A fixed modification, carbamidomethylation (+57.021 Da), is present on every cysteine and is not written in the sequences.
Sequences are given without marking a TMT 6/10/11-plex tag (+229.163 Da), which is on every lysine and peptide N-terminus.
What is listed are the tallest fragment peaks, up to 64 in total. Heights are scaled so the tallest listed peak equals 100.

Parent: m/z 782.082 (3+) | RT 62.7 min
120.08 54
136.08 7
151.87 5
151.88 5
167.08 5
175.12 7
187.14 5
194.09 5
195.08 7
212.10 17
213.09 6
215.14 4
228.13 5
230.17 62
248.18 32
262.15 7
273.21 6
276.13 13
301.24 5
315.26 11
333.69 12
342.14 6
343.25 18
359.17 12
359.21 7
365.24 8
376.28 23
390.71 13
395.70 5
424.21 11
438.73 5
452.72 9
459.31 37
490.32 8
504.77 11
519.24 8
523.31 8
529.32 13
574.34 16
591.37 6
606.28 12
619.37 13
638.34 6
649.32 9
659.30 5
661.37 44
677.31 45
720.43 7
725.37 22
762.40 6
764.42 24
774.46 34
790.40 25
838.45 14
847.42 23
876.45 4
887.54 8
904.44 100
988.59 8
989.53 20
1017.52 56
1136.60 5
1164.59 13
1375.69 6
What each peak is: y1 376.28, y2 523.31, y3 638.34, y4 725.37, y5 838.45, b1 359.21, b2 519.24, b3 606.28, b4 677.31, b5 790.40, b6 847.42, b7 904.44, b8 1017.52, b9 1164.59, y2-64 459.31, y3-64 574.34, y4-64 661.37, y5-64 774.46, y6-64 887.54, y7-64 988.59, b4-18 659.30, b11-18 1375.69, a4 649.32, a5 762.40, a7 876.45, a8 989.53, a9 1136.60, int. TI-28 187.14, int. TI 215.14, int. LGG 228.13, int. FQ 276.13, imm F 120.08, intact tag 230.17
Top hit: ECSALGGLFQTIISDM[Oxidation]K
How sure: 0.99
Modified residues: oxidation on M16 | Chemical formula: C96[13C]8H172N22[15N]2O32S2 | Theoretical neutral mass: 2343.2220 Da | Explained intensity: 70% | Backbone bonds with an ion: 14 of 16 | Measured neutral mass: 2343.224 Da | Stretches of unproven order: Q10-I12

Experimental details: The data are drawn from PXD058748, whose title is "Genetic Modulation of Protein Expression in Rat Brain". The sample was prepared from Rattus norvegicus. The sample: material: whole brain. The enzyme used for digestion was trypsin. For these measurements the instrument was Orbitrap Fusion and fragmentation was done by HCD.